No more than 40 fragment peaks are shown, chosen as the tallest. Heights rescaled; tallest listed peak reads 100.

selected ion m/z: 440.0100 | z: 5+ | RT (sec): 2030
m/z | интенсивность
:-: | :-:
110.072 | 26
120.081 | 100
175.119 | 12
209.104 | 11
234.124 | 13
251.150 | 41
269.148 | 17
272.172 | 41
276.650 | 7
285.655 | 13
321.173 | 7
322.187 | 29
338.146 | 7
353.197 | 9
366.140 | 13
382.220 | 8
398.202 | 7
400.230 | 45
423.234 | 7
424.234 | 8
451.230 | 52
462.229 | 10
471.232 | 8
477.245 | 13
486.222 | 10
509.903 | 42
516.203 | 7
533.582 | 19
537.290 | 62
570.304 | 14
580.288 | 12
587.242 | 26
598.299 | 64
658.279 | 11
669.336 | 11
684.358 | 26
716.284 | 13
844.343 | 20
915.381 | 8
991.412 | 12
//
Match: (+42.01)-HAEFAAERDWEQFHQPR
Estimated confidence: fairly confident
Competing matches: none in contention
Monoisotopic mass: 2194.9933 Da | Error: +9.2 ppm | Explained intensity: 49% | Protein: dCTP pyrophosphatase 1 (DCTPP1, Q9H773) | Protein positions: 38-54 | Taxon: Homo sapiens | Precursor neutral mass: 2195.014 Da | Order not shown by the fragments: H1-A5, E7-W10, E11-Q12
Fragment assignments: imm(H) at 110.072, imm(F) at 120.081, y(1) at 175.119, y(4)^2 at 269.148, y(2) at 272.172, y(3)-H2O at 382.220, y(6)-NH3^2 at 398.202, y(3) at 400.230, y(7)-H2O^2 at 462.229, y(7)^2 at 471.232, y(11)^3 at 509.903, y(12)^3 at 533.582, y(4) at 537.290, y(5) at 684.358

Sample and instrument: Sample from Homo sapiens. Acquired with HCD fragmentation.